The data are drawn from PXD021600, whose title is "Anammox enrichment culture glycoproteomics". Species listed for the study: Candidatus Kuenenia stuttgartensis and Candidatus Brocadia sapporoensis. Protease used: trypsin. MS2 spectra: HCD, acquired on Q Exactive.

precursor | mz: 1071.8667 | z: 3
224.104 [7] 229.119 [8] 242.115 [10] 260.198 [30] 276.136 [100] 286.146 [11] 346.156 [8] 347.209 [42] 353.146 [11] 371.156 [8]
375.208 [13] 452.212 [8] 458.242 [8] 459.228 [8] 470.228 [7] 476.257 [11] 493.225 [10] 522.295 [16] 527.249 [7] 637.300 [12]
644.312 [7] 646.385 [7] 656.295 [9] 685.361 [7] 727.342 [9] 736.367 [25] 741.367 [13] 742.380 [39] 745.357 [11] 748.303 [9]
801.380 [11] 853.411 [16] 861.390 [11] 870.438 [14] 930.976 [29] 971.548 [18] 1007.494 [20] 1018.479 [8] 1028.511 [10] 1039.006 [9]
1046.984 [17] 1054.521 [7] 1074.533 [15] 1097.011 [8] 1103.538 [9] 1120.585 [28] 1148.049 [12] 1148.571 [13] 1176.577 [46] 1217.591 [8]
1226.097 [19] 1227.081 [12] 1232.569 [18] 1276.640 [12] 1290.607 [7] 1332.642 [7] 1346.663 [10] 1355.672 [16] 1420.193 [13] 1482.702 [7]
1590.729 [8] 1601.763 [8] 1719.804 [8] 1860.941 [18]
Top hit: AFGVEGTTVGFATDGANNRIDIHQGYFDLK
P(correct): 99%
PTMs: none; Calculated mass: 3212.5527 Da; Error: +8.0 ppm; Matched intensity: 58%; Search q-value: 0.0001; Stretches of unproven order: A1-G3, G6-T7, G10-F11, T13-D14, G15-D21, L29-K30
Annotated peaks:
y2: 260.198
y4: 522.295
y5: 685.361
y6: 742.380
y7: 870.438
y8: 1007.494
y9: 1120.585
y16: 1860.941
y16++: 930.976
y18++: 1039.006
y19++: 1074.533
y21++: 1176.577
y22++: 1226.097
y23++: 1276.640
y25++: 1355.672
b3: 276.136
b4: 375.208
b26++: 1346.663
b27++: 1420.193
y7-NH3: 853.411
y10-H2O: 1217.591
b7-H2O: 644.312
b8-H2O: 745.357
a4: 347.209
int. VE: 229.119